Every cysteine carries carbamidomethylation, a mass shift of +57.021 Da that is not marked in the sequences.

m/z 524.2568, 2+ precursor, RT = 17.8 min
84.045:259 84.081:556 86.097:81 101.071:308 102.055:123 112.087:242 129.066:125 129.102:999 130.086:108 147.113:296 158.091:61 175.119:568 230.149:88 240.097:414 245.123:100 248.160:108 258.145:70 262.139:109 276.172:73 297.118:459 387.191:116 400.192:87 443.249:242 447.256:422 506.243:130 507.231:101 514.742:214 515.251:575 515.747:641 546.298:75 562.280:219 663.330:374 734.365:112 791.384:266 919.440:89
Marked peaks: y1-H2O (129.10) | p-NH3++ (515.75) | p-H2O++ (515.25) | imm K-NH3 (84.08) | b4-NH3 (297.12) | y4 (447.26) | b3-NH3 (240.10) | y6 (663.33) | a1 (101.07) | y1 (147.11) | y8 (791.38) | imm Q-NH3 (84.05) | y5 (562.28) | int(GA) (129.07) | y8-H2O++ (387.19) | y7 (734.37) | y2 (262.14) | y1-NH3 (130.09) | y10 (919.44) | a2 (158.09)
First choice: QGAGATN[Deamidated]GKDK - 99%
Mods: deamidation on N7
Elemental formula: C41H70N14O18
Theoretical neutral mass: 1046.4993 Da
Matched intensity: 74%
Backbone bonds with an ion: 8 of 10
Observed mass: 1046.499 Da
Stretches of unproven order: G2-A3, G8-K9

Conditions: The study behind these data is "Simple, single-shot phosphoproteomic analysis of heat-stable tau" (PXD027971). Species listed for the study: Macaca mulatta and Rattus norvegicus. Conditions of this sample: material: dorsolateral prefrontal cortex; time: 25.3 years of age; age group: aged; extract: heat-stable fraction, total lysate (unenriched). For digestion, trypsin was used. Note that the instrument was Q Exactive.